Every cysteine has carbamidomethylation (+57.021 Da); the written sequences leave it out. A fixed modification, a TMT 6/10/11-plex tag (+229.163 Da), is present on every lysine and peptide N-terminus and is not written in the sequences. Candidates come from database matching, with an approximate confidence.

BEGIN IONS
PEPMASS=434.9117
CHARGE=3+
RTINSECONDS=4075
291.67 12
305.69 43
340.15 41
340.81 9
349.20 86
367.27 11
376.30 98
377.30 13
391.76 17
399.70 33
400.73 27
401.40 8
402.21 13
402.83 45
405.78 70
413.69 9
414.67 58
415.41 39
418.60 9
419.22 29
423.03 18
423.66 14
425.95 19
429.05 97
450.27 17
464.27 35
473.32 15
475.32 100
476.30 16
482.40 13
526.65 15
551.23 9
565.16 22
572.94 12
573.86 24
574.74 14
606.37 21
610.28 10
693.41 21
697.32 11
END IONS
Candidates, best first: {"HDQSMVK": "confident"}
Calculated mass: 1301.7168 Da; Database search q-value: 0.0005; Measured neutral mass: 1301.713 Da; Residues whose order the peaks leave open: none
Peak labels: 305.69 b3(2+); 349.20 b4(2+); 367.27 b1; 376.30 y1; 377.30 y1 M+1; 414.67 b5(2+); 429.05 parent-H2O(3+); 464.27 b6(2+); 475.32 y2; 476.30 y2 M+1; 482.40 b2; 606.37 y3; 610.28 b3; 693.41 y4; 697.32 b4

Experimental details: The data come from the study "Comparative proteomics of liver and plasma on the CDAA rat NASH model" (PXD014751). Sample source (organism): Rattus norvegicus. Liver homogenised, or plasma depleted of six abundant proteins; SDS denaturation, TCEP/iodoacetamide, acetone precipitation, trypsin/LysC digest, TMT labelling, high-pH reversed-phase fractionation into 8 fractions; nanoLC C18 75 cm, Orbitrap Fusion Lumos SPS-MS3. Recorded for this sample: strain: Han Wistar (RjHan:WI); time: 12 weeks on diet; diet: CDAA and CSAA animals mixed in one TMT plex. Proteins were proteolysed with trypsin. Instrument used: Orbitrap Fusion Lumos. Fragmentation used: CID. Expect fragment mass errors of up to 0.5 m/z.